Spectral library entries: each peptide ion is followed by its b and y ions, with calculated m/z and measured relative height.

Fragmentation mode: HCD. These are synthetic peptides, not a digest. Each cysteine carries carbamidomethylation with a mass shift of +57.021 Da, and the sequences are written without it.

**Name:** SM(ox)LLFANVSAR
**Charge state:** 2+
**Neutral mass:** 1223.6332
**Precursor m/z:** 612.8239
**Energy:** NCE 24
M/Z  Rel. Int.  ion
175.1190  0.03  y1
235.0747  0.53  b2
246.1561  0.04  y2
333.1881  0.12  y3
348.1588  0.68  b3
432.2565  0.05  y4
439.2481  0.01  y8++
461.2428  0.34  b4
495.7902  0.03  y9++
546.2994  0.17  y5
569.3079  0.02  y10++
608.3112  0.11  b5
617.3365  0.44  y6
679.3484  0.04  b6
764.4050  1.00  y7
793.3913  0.02  b7
877.4890  0.46  y8
892.4597  0.03  b8
979.4918  0.02  b9
990.5731  0.49  y9
END

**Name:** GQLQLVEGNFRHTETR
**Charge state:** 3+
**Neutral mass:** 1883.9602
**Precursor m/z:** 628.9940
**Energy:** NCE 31
M/Z  Rel. Int.  ion
175.1190  0.08  y1
186.0873  0.50  b2
276.1666  0.19  y2
299.1714  0.15  b3
427.2299  0.02  b4
506.2569  0.02  y4
559.2785  0.30  y9++
623.7998  0.39  y10++
643.3158  0.04  y5
673.3340  0.72  y11++
729.8760  1.00  y12++
793.9053  0.80  y13++
850.4474  0.72  y14++
END

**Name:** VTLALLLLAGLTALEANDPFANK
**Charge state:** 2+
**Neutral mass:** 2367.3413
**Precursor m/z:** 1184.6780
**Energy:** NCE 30
M/Z  Rel. Int.  ion
147.1128  0.02  y1
201.1234  0.03  b2
261.1557  0.18  y2
332.1928  0.15  y3
385.2445  0.11  b4
479.2613  0.03  y4
498.3286  0.22  b5
576.3140  1.00  y5
611.4127  0.34  b6
691.3409  0.15  y6
724.4968  0.30  b7
805.3839  0.11  y7
837.5808  0.12  b8
876.4210  0.21  y8
908.6179  0.09  b9
965.6394  0.14  b10
1005.4636  0.15  y9
1118.5476  0.16  y10
1189.5848  0.13  y11
1290.6324  0.15  y12
1403.7166  0.04  y13
1460.7380  0.22  y14
1531.7751  0.12  y15
END

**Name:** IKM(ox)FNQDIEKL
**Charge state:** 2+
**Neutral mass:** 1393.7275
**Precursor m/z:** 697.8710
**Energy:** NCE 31
M/Z  Rel. Int.  ion
242.1863  0.73  b2
260.1969  0.98  y2
389.2395  0.36  y3
447.2129  0.20  b7++
502.3235  0.26  y4
617.3505  0.16  y5
632.3237  0.14  b10++
641.3290  0.98  y10++
745.4091  0.17  y6
859.4520  0.23  y7
893.4186  0.53  b7
1006.5026  0.80  b8
1006.5204  0.80  y8
1135.5452  0.38  b9
1153.5558  1.00  y9
END

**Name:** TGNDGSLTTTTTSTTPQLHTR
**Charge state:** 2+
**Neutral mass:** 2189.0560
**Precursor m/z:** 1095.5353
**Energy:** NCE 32
M/Z  Rel. Int.  ion
175.1190  0.26  y1
276.1666  0.27  y2
388.1463  0.19  b4
413.2256  0.40  y3
526.3096  0.14  y4
645.2839  0.14  b7
751.4210  1.00  y6
852.4686  0.32  y7
953.5163  0.19  y8
1040.5483  0.51  y9
1141.5961  0.34  y10
1242.6437  0.39  y11
1343.6914  0.29  y12
1444.7390  0.47  y13
1545.7867  0.27  y14
END

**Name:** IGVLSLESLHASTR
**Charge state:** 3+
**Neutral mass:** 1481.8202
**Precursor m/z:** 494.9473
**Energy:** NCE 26
M/Z  Rel. Int.  ion
171.1128  0.17  b2
175.1190  0.01  y1
270.1812  0.25  b3
276.1666  0.01  y2
286.1510  0.03  y5++
342.6930  0.01  y6++
363.1987  0.05  y3
383.2653  0.02  b4
386.2090  0.05  y7++
434.2358  0.11  y4
450.7303  0.10  y8++
470.2973  0.01  b5
507.2724  0.21  y9++
550.7884  0.94  y10++
571.2947  0.17  y5
607.3304  1.00  y11++
656.8646  0.24  y12++
684.3787  0.05  y6
685.3754  0.91  y13++
771.4108  0.13  y7
799.4560  0.01  b8
900.4534  0.15  y8
1013.5374  0.05  y9
1100.5695  0.07  y10
1213.6536  0.01  y11
END